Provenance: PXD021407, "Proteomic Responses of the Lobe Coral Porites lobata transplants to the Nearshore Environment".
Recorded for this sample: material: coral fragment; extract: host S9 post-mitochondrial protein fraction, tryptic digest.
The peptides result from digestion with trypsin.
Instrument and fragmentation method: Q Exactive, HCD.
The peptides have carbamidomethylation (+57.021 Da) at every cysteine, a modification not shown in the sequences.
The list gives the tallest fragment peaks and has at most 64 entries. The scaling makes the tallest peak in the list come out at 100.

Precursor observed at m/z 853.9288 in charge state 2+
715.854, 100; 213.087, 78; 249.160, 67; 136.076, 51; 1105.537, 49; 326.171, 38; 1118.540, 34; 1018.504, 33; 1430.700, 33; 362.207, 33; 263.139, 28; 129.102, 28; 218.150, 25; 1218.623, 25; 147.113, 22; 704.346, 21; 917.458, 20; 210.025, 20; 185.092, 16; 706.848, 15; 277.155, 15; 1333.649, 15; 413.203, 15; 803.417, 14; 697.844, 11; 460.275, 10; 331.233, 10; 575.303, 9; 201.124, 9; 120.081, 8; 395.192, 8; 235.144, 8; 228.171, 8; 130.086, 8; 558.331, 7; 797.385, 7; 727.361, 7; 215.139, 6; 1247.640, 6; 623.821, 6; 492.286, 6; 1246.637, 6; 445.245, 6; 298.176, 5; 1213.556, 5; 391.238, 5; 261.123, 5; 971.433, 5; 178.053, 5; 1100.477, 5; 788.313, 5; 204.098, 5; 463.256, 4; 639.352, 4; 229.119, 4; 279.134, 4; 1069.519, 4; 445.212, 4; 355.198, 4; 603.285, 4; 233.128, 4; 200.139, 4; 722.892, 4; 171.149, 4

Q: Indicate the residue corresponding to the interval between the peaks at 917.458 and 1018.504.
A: The gap amounts to 101.046; the matching residue is threonine (T) at residue mass 101.048.

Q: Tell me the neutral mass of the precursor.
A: Result 1705.843 Da; calc: (m/z − 1.00728) × 2.

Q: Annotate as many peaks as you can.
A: 147.113 y1 | 218.150 y2 | 331.233 y3 | 460.275 y4 | 575.303 y5 | 704.346 y6 | 803.417 y7 | 917.458 y8 | 1018.504 y9 | 1105.537 y10 | 1218.623 y11 | 1333.649 y12 | 1430.700 y13 | 715.854 y13^2 | 797.385 y14^2 | 277.155 b2 | 129.102 y1-H2O | 130.086 y1-NH3 | 200.139 y2-H2O | 201.124 y2-NH3 | 706.848 y13-H2O^2 | 249.160 a2 | 185.092 int PD-CO | 213.087 int PD | 229.119 int DL | 233.128 int YP-CO | 261.123 int YP | 326.171 int PDL | 413.203 int PDLS | 136.076 imm Y

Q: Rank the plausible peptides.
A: LYPDLSTNVEDEIAK
Probability correct: 0.99

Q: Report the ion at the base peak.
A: The signal at m/z 715.854 corresponds to y13^2, namely the last 13 residues (PDLSTNVEDEIAK), charge 2+.